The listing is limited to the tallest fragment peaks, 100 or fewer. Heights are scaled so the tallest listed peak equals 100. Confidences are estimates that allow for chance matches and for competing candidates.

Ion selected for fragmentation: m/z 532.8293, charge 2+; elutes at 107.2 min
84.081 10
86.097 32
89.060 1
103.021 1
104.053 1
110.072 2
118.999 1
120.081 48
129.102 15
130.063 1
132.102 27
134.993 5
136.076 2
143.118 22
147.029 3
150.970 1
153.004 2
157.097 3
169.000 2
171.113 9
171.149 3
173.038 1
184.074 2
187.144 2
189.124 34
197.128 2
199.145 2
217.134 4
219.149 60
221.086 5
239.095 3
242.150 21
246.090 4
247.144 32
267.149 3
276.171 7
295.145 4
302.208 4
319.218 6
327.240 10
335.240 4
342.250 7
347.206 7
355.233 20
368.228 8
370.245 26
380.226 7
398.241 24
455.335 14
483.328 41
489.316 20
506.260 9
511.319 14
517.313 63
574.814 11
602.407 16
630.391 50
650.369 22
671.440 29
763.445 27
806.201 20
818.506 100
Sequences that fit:
* VFFKAGLLGL: 80%
* VFFKAGLLGI: 20%
The I/L forms fit the peaks equally well.
Assigned peaks under the best match: immonium K-NH3 84.081 | immonium L/I 86.097 | immonium F 120.081 | y1+ 132.102 | y2-H2O+ 171.113 | y2+ 189.124 | a2+ 219.149 | int. AGL 242.150 | b2+ 247.144 | int. FF-CO 267.149 | int. FK 276.171 | int. FF 295.145 | y3+ 302.208 | int. FKA 347.206 | int. AGLL 355.233 | int. KAGL 370.245 | b6+ 650.369 | y7+ 671.440 | b7+ 763.445 | y8+ 818.506

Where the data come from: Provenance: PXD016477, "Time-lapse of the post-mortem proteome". The material is from Mus musculus. Sample details: strain: CBB6F1; material: mandible (dentary); genotype: wild type; treatment: post-mortem at 21 °C; time: 24 h post-mortem. Proteins were subjected to digestion with trypsin. These spectra were measured on Q Exactive.